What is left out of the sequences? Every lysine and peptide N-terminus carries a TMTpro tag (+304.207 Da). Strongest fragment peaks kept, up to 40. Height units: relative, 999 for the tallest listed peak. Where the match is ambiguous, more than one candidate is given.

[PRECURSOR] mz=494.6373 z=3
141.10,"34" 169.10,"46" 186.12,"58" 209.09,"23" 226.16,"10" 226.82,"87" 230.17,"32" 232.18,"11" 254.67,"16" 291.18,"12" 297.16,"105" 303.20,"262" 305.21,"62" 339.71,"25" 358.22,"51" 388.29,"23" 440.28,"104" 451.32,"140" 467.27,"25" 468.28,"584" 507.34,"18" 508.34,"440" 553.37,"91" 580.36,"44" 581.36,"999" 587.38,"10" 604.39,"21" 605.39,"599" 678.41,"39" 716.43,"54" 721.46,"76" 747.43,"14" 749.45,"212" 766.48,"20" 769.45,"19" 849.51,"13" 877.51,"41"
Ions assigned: 451.32 y1 +K, 226.16 y1^2+, 508.34 y2 +G, 254.67 y2^2+, 605.39 y3 +P, 303.20 y3^2+, 468.28 b1 +Y, 581.36 b2 +L, 678.41 b3 +P, 749.45 b4 +A, 877.51 b5 +Q, 587.38 y3-H2O, 716.43 y4-NH3, 440.28 a1, 553.37 a2, 721.46 a4, 849.51 a5, 141.10 int. PA-CO, 169.10 int. PA, 297.16 int. PAQ, 305.21 tag ion
Potential peptides:
1. YLPAQPGK, firm, 99%
Elemental formula: C57[13C]14H114N12[15N]4O17; Calculated mass: 1480.8899 Da; Bond coverage: 7 of 7; Residues the ladder does not order: none

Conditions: Protein cleavage by trypsin. The instrument was Orbitrap Fusion Lumos.